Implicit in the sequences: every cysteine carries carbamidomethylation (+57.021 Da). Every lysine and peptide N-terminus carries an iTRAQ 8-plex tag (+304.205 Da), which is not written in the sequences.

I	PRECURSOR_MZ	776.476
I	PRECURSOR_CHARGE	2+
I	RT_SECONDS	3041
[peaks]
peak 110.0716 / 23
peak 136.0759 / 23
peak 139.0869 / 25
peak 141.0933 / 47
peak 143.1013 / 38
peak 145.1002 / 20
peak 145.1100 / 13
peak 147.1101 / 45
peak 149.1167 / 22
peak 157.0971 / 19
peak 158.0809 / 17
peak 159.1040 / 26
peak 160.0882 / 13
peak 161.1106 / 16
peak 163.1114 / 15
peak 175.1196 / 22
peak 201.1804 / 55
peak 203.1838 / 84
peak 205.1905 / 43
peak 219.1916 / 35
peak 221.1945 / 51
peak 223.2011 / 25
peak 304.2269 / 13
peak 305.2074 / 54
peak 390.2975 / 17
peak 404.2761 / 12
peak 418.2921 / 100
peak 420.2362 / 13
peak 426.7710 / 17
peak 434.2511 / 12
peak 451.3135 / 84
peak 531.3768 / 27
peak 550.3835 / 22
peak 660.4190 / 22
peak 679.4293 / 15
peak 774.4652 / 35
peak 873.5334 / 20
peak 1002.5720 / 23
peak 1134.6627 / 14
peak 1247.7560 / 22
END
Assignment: ILENVEVK (prob. 99%)
Modified residues: only the fixed ones
Theoretical neutral mass: 1550.9493 Da
Matched intensity: 32%
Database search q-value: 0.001
Protein match: Peptidyl-prolyl cis-trans isomerase D (PPID, A0A4X1TWD6)
Position in protein: 161-168
Organism: Sus scrofa
Stretches of unproven order: none
Ion assignments: 451.3135 -> y1, 550.3835 -> y2, 679.4293 -> y3, 1134.6627 -> y7, 418.2921 -> b1, 531.3768 -> b2, 660.4190 -> b3, 774.4652 -> b4, 873.5334 -> b5, 1002.5720 -> b6, 390.2975 -> a1

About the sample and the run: Sample organism: Sus scrofa domesticus. The protein sample was treated with trypsin for digestion. Fragmentation by HCD; spectra measured on Orbitrap Fusion.